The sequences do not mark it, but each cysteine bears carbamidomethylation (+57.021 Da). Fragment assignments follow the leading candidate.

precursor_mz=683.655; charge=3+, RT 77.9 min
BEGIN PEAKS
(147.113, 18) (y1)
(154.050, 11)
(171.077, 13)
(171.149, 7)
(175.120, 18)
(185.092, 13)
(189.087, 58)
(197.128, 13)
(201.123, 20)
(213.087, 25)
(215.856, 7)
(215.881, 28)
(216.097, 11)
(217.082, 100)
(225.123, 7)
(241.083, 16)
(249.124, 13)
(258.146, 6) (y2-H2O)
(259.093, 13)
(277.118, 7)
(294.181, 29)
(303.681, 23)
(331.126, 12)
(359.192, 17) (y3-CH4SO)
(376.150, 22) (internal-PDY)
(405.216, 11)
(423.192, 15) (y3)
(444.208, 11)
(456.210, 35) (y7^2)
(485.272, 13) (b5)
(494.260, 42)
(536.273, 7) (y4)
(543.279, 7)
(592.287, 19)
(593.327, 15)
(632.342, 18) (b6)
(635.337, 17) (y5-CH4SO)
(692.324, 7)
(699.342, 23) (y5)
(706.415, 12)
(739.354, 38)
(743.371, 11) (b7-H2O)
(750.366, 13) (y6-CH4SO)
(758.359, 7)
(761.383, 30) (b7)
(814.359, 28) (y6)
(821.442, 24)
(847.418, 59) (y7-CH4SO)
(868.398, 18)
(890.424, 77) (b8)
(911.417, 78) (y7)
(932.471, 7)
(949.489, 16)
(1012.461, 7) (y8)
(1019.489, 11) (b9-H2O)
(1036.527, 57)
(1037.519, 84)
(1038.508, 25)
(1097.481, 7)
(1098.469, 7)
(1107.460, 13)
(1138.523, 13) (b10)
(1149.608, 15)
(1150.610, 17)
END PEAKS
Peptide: KGVAEFEEFTPDYLM[Oxidation]EK
Match confidence: firm
PTMs: oxidation on M15
From protein: DNA polymerase I (polA, A0AAX1K1A8)
Residues: 159-175
Residues whose order the peaks leave open: K1-E5, M15-E16

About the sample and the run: The sample under study is from Streptococcus mutans serotype C. Recorded for this sample: material: cytoplasmic membrane; medium: Terleckyj defined medium; genotype: wild type. Peptides were produced with trypsin as the protease. Acquisition instrument: Q Exactive HF.